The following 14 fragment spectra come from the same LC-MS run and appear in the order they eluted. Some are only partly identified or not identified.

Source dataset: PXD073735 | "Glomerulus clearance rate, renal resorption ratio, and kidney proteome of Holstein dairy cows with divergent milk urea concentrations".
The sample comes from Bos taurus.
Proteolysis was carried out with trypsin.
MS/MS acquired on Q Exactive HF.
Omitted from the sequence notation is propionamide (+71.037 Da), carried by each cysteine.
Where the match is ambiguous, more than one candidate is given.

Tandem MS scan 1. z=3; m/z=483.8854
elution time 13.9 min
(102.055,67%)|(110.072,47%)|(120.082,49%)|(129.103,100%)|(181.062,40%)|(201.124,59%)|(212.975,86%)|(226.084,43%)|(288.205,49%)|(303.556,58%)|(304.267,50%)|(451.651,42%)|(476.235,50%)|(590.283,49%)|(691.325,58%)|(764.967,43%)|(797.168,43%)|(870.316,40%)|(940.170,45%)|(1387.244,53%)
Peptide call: VTNEEDATNEEAK
Probability: 90%
Could also be: n/a
Formula: C57H92N16O28
Bond coverage: 4 of 12
Fragment ions:
(102.055,67%) (immonium E)|(110.072,47%) (?)|(120.082,49%) (?)|(129.103,100%) (y1-H2O)|(181.062,40%) (?)|(201.124,59%) (b2)|(212.975,86%) (?)|(226.084,43%) (?)|(288.205,49%) (?)|(303.556,58%) (?)|(304.267,50%) (?)|(451.651,42%) (?)|(476.235,50%) (y4)|(590.283,49%) (y5)|(691.325,58%) (y6)|(764.967,43%) (?)|(797.168,43%) (?)|(870.316,40%) (?)|(940.170,45%) (?)|(1387.244,53%) (?)

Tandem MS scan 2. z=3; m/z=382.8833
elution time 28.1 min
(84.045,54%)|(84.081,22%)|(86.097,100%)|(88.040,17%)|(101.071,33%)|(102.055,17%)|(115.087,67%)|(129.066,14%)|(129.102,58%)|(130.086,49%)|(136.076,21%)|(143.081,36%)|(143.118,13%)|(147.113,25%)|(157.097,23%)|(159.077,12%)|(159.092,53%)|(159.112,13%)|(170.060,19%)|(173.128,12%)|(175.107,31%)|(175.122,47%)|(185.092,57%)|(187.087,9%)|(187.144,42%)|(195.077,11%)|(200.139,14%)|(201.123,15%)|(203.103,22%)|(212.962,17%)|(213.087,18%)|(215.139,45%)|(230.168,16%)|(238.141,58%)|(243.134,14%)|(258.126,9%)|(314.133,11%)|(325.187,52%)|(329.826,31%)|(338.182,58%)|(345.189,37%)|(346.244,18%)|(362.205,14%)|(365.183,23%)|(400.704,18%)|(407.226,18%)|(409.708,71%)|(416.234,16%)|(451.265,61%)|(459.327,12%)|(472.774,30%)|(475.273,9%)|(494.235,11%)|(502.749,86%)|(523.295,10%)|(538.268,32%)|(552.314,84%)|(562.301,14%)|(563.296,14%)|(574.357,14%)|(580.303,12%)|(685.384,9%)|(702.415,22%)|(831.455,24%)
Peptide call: TTLEQDLAKK
Probability: 99%
Could also be: n/a
Formula: C49H87N13O18
Bond coverage: 8 of 9
Fragment ions:
(84.045,54%) (immonium E-H2O)|(84.081,22%) (immonium K-NH3)|(86.097,100%) (immonium L/I)|(88.040,17%) (immonium D)|(101.071,33%) (immonium Q)|(102.055,17%) (immonium E)|(115.087,67%) (?)|(129.066,14%) (?)|(129.102,58%) (y1-H2O)|(130.086,49%) (y1-NH3)|(136.076,21%) (?)|(143.081,36%) (?)|(143.118,13%) (?)|(147.113,25%) (y1)|(157.097,23%) (?)|(159.077,12%) (?)|(159.092,53%) (?)|(159.112,13%) (?)|(170.060,19%) (?)|(173.128,12%) (?)|(175.107,31%) (a2)|(175.122,47%) (?)|(185.092,57%) (b2-H2O)|(187.087,9%) (?)|(187.144,42%) (?)|(195.077,11%) (?)|(200.139,14%) (?)|(201.123,15%) (?)|(203.103,22%) (b2)|(212.962,17%) (?)|(213.087,18%) (?)|(215.139,45%) (?)|(230.168,16%) (y4++)|(238.141,58%) (?)|(243.134,14%) (?)|(258.126,9%) (?)|(314.133,11%) (?)|(325.187,52%) (?)|(329.826,31%) (?)|(338.182,58%) (?)|(345.189,37%) (?)|(346.244,18%) (y3)|(362.205,14%) (?)|(365.183,23%) (?)|(400.704,18%) (?)|(407.226,18%) (y7-H2O++)|(409.708,71%) (?)|(416.234,16%) (y7++)|(451.265,61%) (?)|(459.327,12%) (y4)|(472.774,30%) (y8++)|(475.273,9%) (?)|(494.235,11%) (?)|(502.749,86%) (?)|(523.295,10%) (y9++)|(538.268,32%) (?)|(552.314,84%) (?)|(562.301,14%) (?)|(563.296,14%) (?)|(574.357,14%) (y5)|(580.303,12%) (?)|(685.384,9%) (y6-NH3)|(702.415,22%) (y6)|(831.455,24%) (y7)

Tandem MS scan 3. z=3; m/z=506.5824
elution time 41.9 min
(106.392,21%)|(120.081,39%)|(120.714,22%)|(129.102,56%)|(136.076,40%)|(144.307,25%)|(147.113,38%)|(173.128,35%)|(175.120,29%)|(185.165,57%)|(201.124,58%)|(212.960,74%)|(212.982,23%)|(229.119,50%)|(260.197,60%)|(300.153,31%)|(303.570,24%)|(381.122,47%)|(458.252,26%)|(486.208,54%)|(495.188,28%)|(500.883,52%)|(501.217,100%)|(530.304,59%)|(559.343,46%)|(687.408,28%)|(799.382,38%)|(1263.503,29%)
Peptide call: VEEAEEGSQALDLK
Probability: 90%
Could also be: n/a
Formula: C63H104N16O27
Bond coverage: 5 of 13
Fragment ions:
(106.392,21%) (?)|(120.081,39%) (?)|(120.714,22%) (?)|(129.102,56%) (y1-H2O)|(136.076,40%) (?)|(144.307,25%) (?)|(147.113,38%) (y1)|(173.128,35%) (?)|(175.120,29%) (?)|(185.165,57%) (?)|(201.124,58%) (a2)|(212.960,74%) (?)|(212.982,23%) (?)|(229.119,50%) (b2)|(260.197,60%) (y2)|(300.153,31%) (?)|(303.570,24%) (?)|(381.122,47%) (?)|(458.252,26%) (?)|(486.208,54%) (?)|(495.188,28%) (?)|(500.883,52%) (?)|(501.217,100%) (?)|(530.304,59%) (?)|(559.343,46%) (y5)|(687.408,28%) (y6)|(799.382,38%) (?)|(1263.503,29%) (?)

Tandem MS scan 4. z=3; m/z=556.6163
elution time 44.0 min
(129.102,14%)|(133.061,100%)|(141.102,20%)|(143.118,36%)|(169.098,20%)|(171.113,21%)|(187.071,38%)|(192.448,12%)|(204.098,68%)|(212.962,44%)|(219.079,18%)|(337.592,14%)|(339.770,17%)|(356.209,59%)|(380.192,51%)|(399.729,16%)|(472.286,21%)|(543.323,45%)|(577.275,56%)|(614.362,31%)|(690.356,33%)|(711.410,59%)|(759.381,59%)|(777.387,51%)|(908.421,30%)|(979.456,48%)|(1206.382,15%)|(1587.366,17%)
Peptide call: GLGAGAGAGEESPAASLPR
Probability: 90%
Could also be: n/a
Formula: C69H114N22O26
Bond coverage: 6 of 18
Fragment ions:
(129.102,14%) (?)|(133.061,100%) (?)|(141.102,20%) (?)|(143.118,36%) (a2)|(169.098,20%) (?)|(171.113,21%) (b2)|(187.071,38%) (?)|(192.448,12%) (?)|(204.098,68%) (?)|(212.962,44%) (?)|(219.079,18%) (?)|(337.592,14%) (?)|(339.770,17%) (?)|(356.209,59%) (y7++)|(380.192,51%) (?)|(399.729,16%) (y8++)|(472.286,21%) (y4)|(543.323,45%) (y5)|(577.275,56%) (?)|(614.362,31%) (y6)|(690.356,33%) (?)|(711.410,59%) (y7)|(759.381,59%) (?)|(777.387,51%) (?)|(908.421,30%) (?)|(979.456,48%) (?)|(1206.382,15%) (?)|(1587.366,17%) (?)

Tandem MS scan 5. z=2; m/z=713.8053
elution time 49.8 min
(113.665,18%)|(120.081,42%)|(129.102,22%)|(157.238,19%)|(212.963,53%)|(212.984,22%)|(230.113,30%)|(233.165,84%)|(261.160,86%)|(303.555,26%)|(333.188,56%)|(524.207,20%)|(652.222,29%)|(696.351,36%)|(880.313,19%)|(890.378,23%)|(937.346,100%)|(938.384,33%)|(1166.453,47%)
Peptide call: LFYGM[+15.9949]SSEMAM[+15.9949]K
Probability: 25%
Could also be: LFYGM[+15.9949]SSEM[+15.9949]AMK (25%); LFYGMSSEM[+15.9949]AM[+15.9949]K (10%)
Positional isomers that this scan does not fully resolve.
Fragment ions under the best match:
(113.665,18%) (?)|(120.081,42%) (immonium F)|(129.102,22%) (y1-H2O)|(157.238,19%) (?)|(212.963,53%) (?)|(212.984,22%) (?)|(230.113,30%) (?)|(233.165,84%) (a2)|(261.160,86%) (b2)|(303.555,26%) (?)|(333.188,56%) (?)|(524.207,20%) (?)|(652.222,29%) (?)|(696.351,36%) (?)|(880.313,19%) (?)|(890.378,23%) (?)|(937.346,100%) (?)|(938.384,33%) (?)|(1166.453,47%) (y10)

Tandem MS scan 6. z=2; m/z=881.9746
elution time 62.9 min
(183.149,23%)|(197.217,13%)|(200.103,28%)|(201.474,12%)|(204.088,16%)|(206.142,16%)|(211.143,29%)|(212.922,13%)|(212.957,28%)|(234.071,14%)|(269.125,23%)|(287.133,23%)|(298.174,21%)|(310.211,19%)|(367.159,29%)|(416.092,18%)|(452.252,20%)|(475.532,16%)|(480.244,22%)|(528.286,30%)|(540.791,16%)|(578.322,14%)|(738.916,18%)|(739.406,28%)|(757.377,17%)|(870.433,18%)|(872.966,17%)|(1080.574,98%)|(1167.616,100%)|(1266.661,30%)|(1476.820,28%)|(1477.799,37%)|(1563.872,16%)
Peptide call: QASPLVSPLLNDQAGPR
Probability: 90%
Could also be: n/a
Formula: C76H127N23O25
Bond coverage: 7 of 16
Fragment ions:
(183.149,23%) (int(PL-CO))|(197.217,13%) (?)|(200.103,28%) (b2)|(201.474,12%) (?)|(204.088,16%) (?)|(206.142,16%) (?)|(211.143,29%) (int(PL))|(212.922,13%) (?)|(212.957,28%) (?)|(234.071,14%) (?)|(269.125,23%) (b3-H2O)|(287.133,23%) (b3)|(298.174,21%) (int(SPL))|(310.211,19%) (int(PLV))|(367.159,29%) (b4-NH3)|(416.092,18%) (?)|(452.252,20%) (?)|(475.532,16%) (?)|(480.244,22%) (b5-NH3)|(528.286,30%) (y5)|(540.791,16%) (y10++)|(578.322,14%) (b6-H2O)|(738.916,18%) (y14++)|(739.406,28%) (?)|(757.377,17%) (?)|(870.433,18%) (y8)|(872.966,17%) (precursor-H2O++)|(1080.574,98%) (y10)|(1167.616,100%) (y11)|(1266.661,30%) (y12)|(1476.820,28%) (y14)|(1477.799,37%) (?)|(1563.872,16%) (y15)

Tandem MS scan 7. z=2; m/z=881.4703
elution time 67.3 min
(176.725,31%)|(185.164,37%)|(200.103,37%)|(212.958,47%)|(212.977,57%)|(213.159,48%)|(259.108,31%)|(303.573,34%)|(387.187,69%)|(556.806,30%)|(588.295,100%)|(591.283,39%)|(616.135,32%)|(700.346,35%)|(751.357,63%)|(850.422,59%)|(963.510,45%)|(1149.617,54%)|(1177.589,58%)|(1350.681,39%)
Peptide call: VTEGVVDVIVYPSAADK
Probability: 90%
Could also be: n/a
Formula: C79H128N18O27
Bond coverage: 7 of 16
Fragment ions:
(176.725,31%) (?)|(185.164,37%) (int(VI-CO))|(200.103,37%) (?)|(212.958,47%) (?)|(212.977,57%) (?)|(213.159,48%) (int(VI))|(259.108,31%) (?)|(303.573,34%) (?)|(387.187,69%) (b4)|(556.806,30%) (?)|(588.295,100%) (y6)|(591.283,39%) (?)|(616.135,32%) (?)|(700.346,35%) (b7)|(751.357,63%) (y7)|(850.422,59%) (y8)|(963.510,45%) (y9)|(1149.617,54%) (?)|(1177.589,58%) (y11)|(1350.681,39%) (?)

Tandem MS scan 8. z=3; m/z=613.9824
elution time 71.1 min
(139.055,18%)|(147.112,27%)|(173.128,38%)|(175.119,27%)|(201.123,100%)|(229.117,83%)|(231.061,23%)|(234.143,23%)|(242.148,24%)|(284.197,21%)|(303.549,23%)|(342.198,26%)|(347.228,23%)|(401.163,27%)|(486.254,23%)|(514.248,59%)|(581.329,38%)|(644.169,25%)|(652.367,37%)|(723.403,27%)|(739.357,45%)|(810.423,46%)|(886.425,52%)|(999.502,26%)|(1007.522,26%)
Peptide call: DDLGLITSSQSAAYAISK
Probability: 99%
Could also be: n/a
Formula: C79H130N20O30
Bond coverage: 10 of 17
Fragment ions:
(139.055,18%) (?)|(147.112,27%) (y1)|(173.128,38%) (?)|(175.119,27%) (?)|(201.123,100%) (y4-NH3++)|(229.117,83%) (int(DL))|(231.061,23%) (b2)|(234.143,23%) (y2)|(242.148,24%) (?)|(284.197,21%) (int(LGL))|(303.549,23%) (?)|(342.198,26%) (?)|(347.228,23%) (y3)|(401.163,27%) (b4)|(486.254,23%) (a5)|(514.248,59%) (b5)|(581.329,38%) (y5)|(644.169,25%) (?)|(652.367,37%) (y6)|(723.403,27%) (y7)|(739.357,45%) (?)|(810.423,46%) (y8)|(886.425,52%) (?)|(999.502,26%) (?)|(1007.522,26%) (y10-H2O)

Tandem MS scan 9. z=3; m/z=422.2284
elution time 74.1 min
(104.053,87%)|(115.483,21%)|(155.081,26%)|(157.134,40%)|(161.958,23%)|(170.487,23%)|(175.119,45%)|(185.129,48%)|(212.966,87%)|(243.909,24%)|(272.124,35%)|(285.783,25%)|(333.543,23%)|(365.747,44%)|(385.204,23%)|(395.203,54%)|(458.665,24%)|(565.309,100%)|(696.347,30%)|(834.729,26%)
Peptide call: ALAEALMGLGYR
Probability: 99%
Could also be: n/a
Formula: C56H93N15O16S
Bond coverage: 6 of 11
Fragment ions:
(104.053,87%) (immonium M)|(115.483,21%) (?)|(155.081,26%) (?)|(157.134,40%) (a2)|(161.958,23%) (?)|(170.487,23%) (?)|(175.119,45%) (y1)|(185.129,48%) (b2)|(212.966,87%) (?)|(243.909,24%) (?)|(272.124,35%) (int(AEA))|(285.783,25%) (?)|(333.543,23%) (?)|(365.747,44%) (?)|(385.204,23%) (b4)|(395.203,54%) (y3)|(458.665,24%) (?)|(565.309,100%) (y5)|(696.347,30%) (y6)|(834.729,26%) (?)

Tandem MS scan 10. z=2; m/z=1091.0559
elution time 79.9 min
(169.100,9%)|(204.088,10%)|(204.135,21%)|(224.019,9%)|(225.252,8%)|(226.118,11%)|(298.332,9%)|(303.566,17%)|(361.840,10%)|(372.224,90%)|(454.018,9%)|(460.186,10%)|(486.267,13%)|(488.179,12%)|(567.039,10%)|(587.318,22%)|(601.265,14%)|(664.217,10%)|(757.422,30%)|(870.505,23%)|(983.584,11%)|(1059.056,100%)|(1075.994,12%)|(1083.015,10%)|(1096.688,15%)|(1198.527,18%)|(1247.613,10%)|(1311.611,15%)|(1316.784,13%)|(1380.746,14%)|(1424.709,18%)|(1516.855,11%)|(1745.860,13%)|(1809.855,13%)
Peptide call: DEGWLAEHM[+15.9949]LILGITNPAGK
Probability: 99%
Could also be: n/a
Formula: C97H153N25O30S
Bond coverage: 11 of 19
Fragment ions:
(169.100,9%) (int(PA))|(204.088,10%) (?)|(204.135,21%) (y2)|(224.019,9%) (?)|(225.252,8%) (?)|(226.118,11%) (int(PAG))|(298.332,9%) (?)|(303.566,17%) (?)|(361.840,10%) (?)|(372.224,90%) (y4)|(454.018,9%) (?)|(460.186,10%) (a4)|(486.267,13%) (y5)|(488.179,12%) (b4)|(567.039,10%) (?)|(587.318,22%) (y6)|(601.265,14%) (b5)|(664.217,10%) (?)|(757.422,30%) (y8)|(870.505,23%) (y9)|(983.584,11%) (y10)|(1059.056,100%) (precursor-CH4SO++)|(1075.994,12%) (?)|(1083.015,10%) (?)|(1096.688,15%) (y11)|(1198.527,18%) (b10)|(1247.613,10%) (b11-CH4SO)|(1311.611,15%) (b11)|(1316.784,13%) (?)|(1380.746,14%) (y13)|(1424.709,18%) (b12)|(1516.855,11%) (y15-CH4SO)|(1745.860,13%) (?)|(1809.855,13%) (b16)

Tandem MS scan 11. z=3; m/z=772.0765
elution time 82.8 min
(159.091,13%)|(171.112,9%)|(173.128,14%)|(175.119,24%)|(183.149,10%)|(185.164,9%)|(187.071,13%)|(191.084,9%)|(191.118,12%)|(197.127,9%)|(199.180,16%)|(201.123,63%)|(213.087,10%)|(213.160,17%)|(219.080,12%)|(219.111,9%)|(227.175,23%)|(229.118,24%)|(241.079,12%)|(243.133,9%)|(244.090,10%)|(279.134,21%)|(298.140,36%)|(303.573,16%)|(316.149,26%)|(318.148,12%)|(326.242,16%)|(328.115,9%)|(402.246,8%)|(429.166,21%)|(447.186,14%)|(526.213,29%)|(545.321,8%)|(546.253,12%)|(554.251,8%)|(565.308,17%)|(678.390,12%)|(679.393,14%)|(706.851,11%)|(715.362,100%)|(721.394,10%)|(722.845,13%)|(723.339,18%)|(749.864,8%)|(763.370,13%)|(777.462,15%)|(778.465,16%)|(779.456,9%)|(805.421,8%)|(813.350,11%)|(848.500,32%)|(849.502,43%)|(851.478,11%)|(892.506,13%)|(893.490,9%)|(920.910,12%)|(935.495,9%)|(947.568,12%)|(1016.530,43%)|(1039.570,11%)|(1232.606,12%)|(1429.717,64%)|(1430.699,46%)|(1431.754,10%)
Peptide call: DLSMVILLPDDIQDEATGLKK
Probability: 90%
Could also be: n/a
Formula: C101H172N24O35S
Bond coverage: 5 of 20
Fragment ions:
(159.091,13%) (?)|(171.112,9%) (?)|(173.128,14%) (?)|(175.119,24%) (?)|(183.149,10%) (?)|(185.164,9%) (?)|(187.071,13%) (?)|(191.084,9%) (?)|(191.118,12%) (?)|(197.127,9%) (?)|(199.180,16%) (?)|(201.123,63%) (a2)|(213.087,10%) (?)|(213.160,17%) (?)|(219.080,12%) (?)|(219.111,9%) (?)|(227.175,23%) (?)|(229.118,24%) (b2)|(241.079,12%) (?)|(243.133,9%) (?)|(244.090,10%) (?)|(279.134,21%) (?)|(298.140,36%) (b3-H2O)|(303.573,16%) (?)|(316.149,26%) (b3)|(318.148,12%) (int(SMV))|(326.242,16%) (int(VIL))|(328.115,9%) (int(PDD))|(402.246,8%) (?)|(429.166,21%) (?)|(447.186,14%) (b4)|(526.213,29%) (?)|(545.321,8%) (?)|(546.253,12%) (b5)|(554.251,8%) (?)|(565.308,17%) (?)|(678.390,12%) (?)|(679.393,14%) (?)|(706.851,11%) (y13-NH3++)|(715.362,100%) (y13++)|(721.394,10%) (?)|(722.845,13%) (?)|(723.339,18%) (?)|(749.864,8%) (?)|(763.370,13%) (?)|(777.462,15%) (?)|(778.465,16%) (?)|(779.456,9%) (?)|(805.421,8%) (?)|(813.350,11%) (?)|(848.500,32%) (?)|(849.502,43%) (?)|(851.478,11%) (?)|(892.506,13%) (?)|(893.490,9%) (?)|(920.910,12%) (?)|(935.495,9%) (?)|(947.568,12%) (?)|(1016.530,43%) (?)|(1039.570,11%) (?)|(1232.606,12%) (?)|(1429.717,64%) (y13)|(1430.699,46%) (?)|(1431.754,10%) (?)

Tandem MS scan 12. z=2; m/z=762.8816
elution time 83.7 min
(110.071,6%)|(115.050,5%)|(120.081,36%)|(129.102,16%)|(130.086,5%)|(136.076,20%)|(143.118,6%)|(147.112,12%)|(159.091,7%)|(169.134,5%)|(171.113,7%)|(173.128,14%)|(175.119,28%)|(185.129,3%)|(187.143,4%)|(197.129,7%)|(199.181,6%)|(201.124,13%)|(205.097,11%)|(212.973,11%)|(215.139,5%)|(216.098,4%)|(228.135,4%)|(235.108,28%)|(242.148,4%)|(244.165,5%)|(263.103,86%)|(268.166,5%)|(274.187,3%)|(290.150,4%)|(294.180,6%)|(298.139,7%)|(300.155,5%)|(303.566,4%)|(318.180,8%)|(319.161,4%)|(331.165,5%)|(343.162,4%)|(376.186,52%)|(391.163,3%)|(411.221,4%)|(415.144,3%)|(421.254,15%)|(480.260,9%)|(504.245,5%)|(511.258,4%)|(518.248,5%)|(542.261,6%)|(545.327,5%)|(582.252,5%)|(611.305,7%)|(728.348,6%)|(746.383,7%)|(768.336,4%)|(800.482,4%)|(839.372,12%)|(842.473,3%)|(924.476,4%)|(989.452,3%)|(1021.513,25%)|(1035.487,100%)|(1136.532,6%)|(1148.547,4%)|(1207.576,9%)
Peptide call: FGIADPAEIMWFK
Probability: 99%
Could also be: n/a
Formula: C74H105N15O18S
Bond coverage: 9 of 12
Fragment ions:
(110.071,6%) (?)|(115.050,5%) (?)|(120.081,36%) (immonium F)|(129.102,16%) (y1-H2O)|(130.086,5%) (y1-NH3)|(136.076,20%) (?)|(143.118,6%) (?)|(147.112,12%) (y1)|(159.091,7%) (immonium W)|(169.134,5%) (?)|(171.113,7%) (?)|(173.128,14%) (?)|(175.119,28%) (?)|(185.129,3%) (?)|(187.143,4%) (?)|(197.129,7%) (?)|(199.181,6%) (?)|(201.124,13%) (?)|(205.097,11%) (b2)|(212.973,11%) (?)|(215.139,5%) (?)|(216.098,4%) (?)|(228.135,4%) (?)|(235.108,28%) (?)|(242.148,4%) (int(GIA))|(244.165,5%) (?)|(263.103,86%) (?)|(268.166,5%) (?)|(274.187,3%) (?)|(290.150,4%) (?)|(294.180,6%) (y2)|(298.139,7%) (int(PAE))|(300.155,5%) (int(IAD))|(303.566,4%) (?)|(318.180,8%) (b3)|(319.161,4%) (?)|(331.165,5%) (?)|(343.162,4%) (?)|(376.186,52%) (?)|(391.163,3%) (?)|(411.221,4%) (int(PAEI))|(415.144,3%) (?)|(421.254,15%) (?)|(480.260,9%) (y3)|(504.245,5%) (b5)|(511.258,4%) (y8++)|(518.248,5%) (?)|(542.261,6%) (int(PAEIM))|(545.327,5%) (?)|(582.252,5%) (?)|(611.305,7%) (y4)|(728.348,6%) (?)|(746.383,7%) (?)|(768.336,4%) (?)|(800.482,4%) (?)|(839.372,12%) (?)|(842.473,3%) (?)|(924.476,4%) (y7)|(989.452,3%) (?)|(1021.513,25%) (y8)|(1035.487,100%) (?)|(1136.532,6%) (y9)|(1148.547,4%) (?)|(1207.576,9%) (y10)

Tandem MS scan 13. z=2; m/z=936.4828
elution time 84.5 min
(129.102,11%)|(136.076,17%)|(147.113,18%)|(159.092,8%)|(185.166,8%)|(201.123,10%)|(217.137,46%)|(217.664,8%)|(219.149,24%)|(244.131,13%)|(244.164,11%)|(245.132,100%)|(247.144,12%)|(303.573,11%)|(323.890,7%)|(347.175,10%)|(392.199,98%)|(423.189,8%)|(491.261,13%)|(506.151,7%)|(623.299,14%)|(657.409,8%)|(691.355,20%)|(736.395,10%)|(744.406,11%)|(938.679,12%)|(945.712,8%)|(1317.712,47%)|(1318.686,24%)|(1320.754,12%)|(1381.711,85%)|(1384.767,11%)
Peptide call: MIFVPSSLNFLSLM[+15.9949]EK
Probability: 90%
Could also be: n/a
Formula: C86H138N18O24S2
Bond coverage: 7 of 15
Fragment ions:
(129.102,11%) (y1-H2O)|(136.076,17%) (?)|(147.113,18%) (y1)|(159.092,8%) (?)|(185.166,8%) (?)|(201.123,10%) (int(SL))|(217.137,46%) (a2)|(217.664,8%) (?)|(219.149,24%) (int(FV-CO))|(244.131,13%) (?)|(244.164,11%) (?)|(245.132,100%) (b2)|(247.144,12%) (int(FV))|(303.573,11%) (?)|(323.890,7%) (?)|(347.175,10%) (?)|(392.199,98%) (b3)|(423.189,8%) (y3)|(491.261,13%) (b4)|(506.151,7%) (?)|(623.299,14%) (y5)|(657.409,8%) (?)|(691.355,20%) (y12++)|(736.395,10%) (y6)|(744.406,11%) (?)|(938.679,12%) (?)|(945.712,8%) (?)|(1317.712,47%) (y12-CH4SO)|(1318.686,24%) (b12-H2O)|(1320.754,12%) (?)|(1381.711,85%) (y12)|(1384.767,11%) (?)

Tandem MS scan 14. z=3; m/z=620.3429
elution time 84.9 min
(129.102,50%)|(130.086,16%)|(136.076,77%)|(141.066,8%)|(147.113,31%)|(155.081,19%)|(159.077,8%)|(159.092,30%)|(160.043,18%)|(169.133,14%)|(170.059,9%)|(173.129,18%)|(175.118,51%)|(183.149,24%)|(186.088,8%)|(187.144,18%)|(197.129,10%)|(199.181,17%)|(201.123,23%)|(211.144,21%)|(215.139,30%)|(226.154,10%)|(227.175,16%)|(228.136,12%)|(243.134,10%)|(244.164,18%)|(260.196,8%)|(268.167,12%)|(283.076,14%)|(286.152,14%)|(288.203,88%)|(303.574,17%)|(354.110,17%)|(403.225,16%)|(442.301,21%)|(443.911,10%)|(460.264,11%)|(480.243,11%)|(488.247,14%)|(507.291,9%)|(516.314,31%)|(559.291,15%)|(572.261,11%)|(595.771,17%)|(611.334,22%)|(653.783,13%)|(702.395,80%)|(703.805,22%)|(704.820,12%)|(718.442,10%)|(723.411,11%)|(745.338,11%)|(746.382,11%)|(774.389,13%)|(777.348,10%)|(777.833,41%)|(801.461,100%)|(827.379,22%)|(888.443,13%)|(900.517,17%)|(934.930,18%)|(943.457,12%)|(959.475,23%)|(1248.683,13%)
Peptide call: LTGEPLYNAVVWLDLR
Probability: 99%
Could also be: n/a
Formula: C87H135N21O24
Bond coverage: 11 of 15
Fragment ions:
(129.102,50%) (?)|(130.086,16%) (?)|(136.076,77%) (immonium Y)|(141.066,8%) (int(TG-H2O))|(147.113,31%) (?)|(155.081,19%) (?)|(159.077,8%) (int(TG))|(159.092,30%) (immonium W)|(160.043,18%) (?)|(169.133,14%) (?)|(170.059,9%) (?)|(173.129,18%) (?)|(175.118,51%) (y1)|(183.149,24%) (int(PL-CO))|(186.088,8%) (int(NA))|(187.144,18%) (a2)|(197.129,10%) (b2-H2O)|(199.181,17%) (?)|(201.123,23%) (?)|(211.144,21%) (int(PL))|(215.139,30%) (b2)|(226.154,10%) (?)|(227.175,16%) (?)|(228.136,12%) (?)|(243.134,10%) (?)|(244.164,18%) (a3)|(260.196,8%) (?)|(268.167,12%) (?)|(283.076,14%) (?)|(286.152,14%) (int(VW))|(288.203,88%) (y2)|(303.574,17%) (?)|(354.110,17%) (?)|(403.225,16%) (y3)|(442.301,21%) (?)|(443.911,10%) (?)|(460.264,11%) (?)|(480.243,11%) (b5-H2O)|(488.247,14%) (int(PLYN))|(507.291,9%) (?)|(516.314,31%) (y4)|(559.291,15%) (?)|(572.261,11%) (?)|(595.771,17%) (?)|(611.334,22%) (b6)|(653.783,13%) (?)|(702.395,80%) (y5)|(703.805,22%) (?)|(704.820,12%) (?)|(718.442,10%) (?)|(723.411,11%) (?)|(745.338,11%) (?)|(746.382,11%) (?)|(774.389,13%) (b7)|(777.348,10%) (?)|(777.833,41%) (?)|(801.461,100%) (y6)|(827.379,22%) (?)|(888.443,13%) (b8)|(900.517,17%) (y7)|(934.930,18%) (?)|(943.457,12%) (?)|(959.475,23%) (b9)|(1248.683,13%) (y10)